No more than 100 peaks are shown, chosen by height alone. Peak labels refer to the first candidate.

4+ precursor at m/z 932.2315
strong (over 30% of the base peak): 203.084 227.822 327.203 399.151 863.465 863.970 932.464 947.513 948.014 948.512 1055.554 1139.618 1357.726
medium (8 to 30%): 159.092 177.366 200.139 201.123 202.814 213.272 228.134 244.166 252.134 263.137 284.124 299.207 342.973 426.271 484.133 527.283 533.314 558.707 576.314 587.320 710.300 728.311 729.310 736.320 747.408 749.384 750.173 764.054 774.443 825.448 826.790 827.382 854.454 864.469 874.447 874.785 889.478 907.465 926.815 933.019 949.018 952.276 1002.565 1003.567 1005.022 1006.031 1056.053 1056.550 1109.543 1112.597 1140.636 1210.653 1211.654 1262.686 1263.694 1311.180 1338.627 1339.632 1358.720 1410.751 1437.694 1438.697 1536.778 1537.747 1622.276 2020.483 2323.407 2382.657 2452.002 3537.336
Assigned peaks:
774.443,y7
889.478,y8
1002.565,y9
1139.618,y10
1210.653,y11
1357.726,y12
863.465,y16^2
947.513,y18^2
1005.022,y19^2
1055.554,y20^2
1311.180,y25^2
874.447,y25^3
907.465,y26^3
854.454,y16-H2O^2
527.283,b6-H2O
825.448,b9-H2O
284.124,internal PAD
327.203,internal VLN
399.151,internal PADD
587.320,internal PATVFA
863.970,y16^2 M+1
864.469,y16^2 M+2
874.785,y25^3 M+1
948.014,y18^2 M+1
948.512,y18^2 M+2
949.018,y18^2 M+3
1003.567,y9 M+1
1056.053,y20^2 M+1
1056.550,y20^2 M+2
1211.654,y11 M+1
1358.720,y12 M+1
Peptide call: GSITSVQAVYVPADDLTDPAPATVFAHLDATTVLNR
Confidence: good
Mods: none; Formula: C165H261N43O55; Error: +0.6 ppm; Protein match: ATP synthase subunit beta (atpD, Q0PC30); Precursor neutral mass: 3724.897 Da; Residues the ladder does not order: G1-Y10, P12-L16, P19-A20, P21-V24, A30-R36

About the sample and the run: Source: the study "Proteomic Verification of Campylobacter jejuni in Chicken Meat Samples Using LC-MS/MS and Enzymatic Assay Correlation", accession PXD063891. Organism(s): Campylobacter jejuni. Sample conditions: material: bacterial colonies isolated from retail chicken meat; medium: selective agar, microaerobic, 37 °C; extract: whole-cell lysate, in-gel trypsin digest. Proteins were proteolysed with trypsin. Measurements were performed with Orbitrap Exploris 240 as the instrument.